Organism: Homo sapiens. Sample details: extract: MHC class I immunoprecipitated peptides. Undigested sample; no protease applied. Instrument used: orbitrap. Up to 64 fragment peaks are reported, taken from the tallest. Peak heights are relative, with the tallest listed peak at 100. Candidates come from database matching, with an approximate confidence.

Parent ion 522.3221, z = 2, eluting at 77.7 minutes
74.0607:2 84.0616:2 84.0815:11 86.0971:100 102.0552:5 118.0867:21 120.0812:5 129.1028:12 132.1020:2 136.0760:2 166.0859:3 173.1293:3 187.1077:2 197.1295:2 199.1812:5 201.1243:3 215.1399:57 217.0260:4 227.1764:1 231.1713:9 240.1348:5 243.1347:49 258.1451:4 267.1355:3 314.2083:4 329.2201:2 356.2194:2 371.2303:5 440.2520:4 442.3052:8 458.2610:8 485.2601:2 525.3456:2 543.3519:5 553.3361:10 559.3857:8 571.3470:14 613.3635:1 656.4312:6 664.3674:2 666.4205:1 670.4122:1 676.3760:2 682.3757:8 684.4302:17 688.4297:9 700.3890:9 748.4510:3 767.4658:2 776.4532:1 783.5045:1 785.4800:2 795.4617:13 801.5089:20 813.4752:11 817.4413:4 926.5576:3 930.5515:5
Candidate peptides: {"LEIEKSLLV": "confident"}
PTMs: none
Formula: C48H86N10O15
Calculated mass: 1042.6274 Da
Precursor mass error: +2.1 ppm
Explained intensity: 78%
Backbone bonds with an ion: 8 of 8
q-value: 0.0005
Source protein: Coiled-coil domain-containing protein 127 (CCDC127, Q96BQ5)
Protein positions: 184-192
Organism: Homo sapiens
Observed mass: 1042.630 Da
Fragment assignments: 86.0971 -> imm. L/I, 215.1399 -> a2, 243.1347 -> b2, 118.0867 -> y1, 801.5089 -> y7, 795.4617 -> b7-18, 84.0815 -> imm. K-17, 813.4752 -> b7, 688.4297 -> y6, 700.3890 -> b6, 231.1713 -> y2, 442.3052 -> internal KSLL, 559.3857 -> y5, 458.2610 -> internal IEKS, 682.3757 -> b6-18, 930.5515 -> y8, 371.2303 -> internal IEK, 199.1812 -> internal LL-28, 102.0552 -> imm. E, 240.1348 -> internal EK-18, 258.1451 -> internal EK, 314.2083 -> internal SLL, 201.1243 -> internal SL, 926.5576 -> b8, 173.1293 -> internal SL-28, 329.2201 -> internal KSL, 485.2601 -> b4, 785.4800 -> a7, 356.2194 -> b3, 670.4122 -> y6-18, 613.3635 -> b5, 227.1764 -> internal LL, 783.5045 -> y7-18